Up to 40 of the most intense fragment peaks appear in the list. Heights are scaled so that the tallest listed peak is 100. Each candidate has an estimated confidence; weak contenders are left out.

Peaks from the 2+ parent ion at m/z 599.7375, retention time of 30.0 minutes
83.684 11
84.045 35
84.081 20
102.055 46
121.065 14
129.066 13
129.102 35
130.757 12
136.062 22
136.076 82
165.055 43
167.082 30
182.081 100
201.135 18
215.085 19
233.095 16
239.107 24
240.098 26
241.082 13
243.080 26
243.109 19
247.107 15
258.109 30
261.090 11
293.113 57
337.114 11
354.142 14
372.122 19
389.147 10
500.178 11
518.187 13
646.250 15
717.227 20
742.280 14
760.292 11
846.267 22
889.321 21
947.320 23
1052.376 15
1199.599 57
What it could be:
1. EMEQQNQEY - 99%
Modified residues: none
Calculated mass: 1197.4608 Da
Mass error: -0.3 ppm
Intensity explained: 53%
Bond coverage: 5 of 8
Fragment ions:
182.081,y1+
261.090,b2+
518.187,b4+
646.250,b5+
760.292,b6+
293.113,y2-H2O+
243.080,b2-H2O+
372.122,b3-H2O+
500.178,b4-H2O+
742.280,b6-H2O+
102.055,a1+
233.095,a2+
240.098,EQ-H2O internal
243.109,QN internal
258.109,EQ internal
389.147,MEQ internal
84.045,immonium E-H2O
136.076,immonium Y

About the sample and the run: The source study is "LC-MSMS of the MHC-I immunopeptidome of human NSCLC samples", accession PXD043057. The sample was taken from Homo sapiens. Sample details: material: lung tumor tissue; clinical group: non-small cell lung carcinoma; extract: MHC class I immunoprecipitation (W6/32), eluted peptides. No digest: the peptides were measured without adding a protease. Instrument used: orbitrap.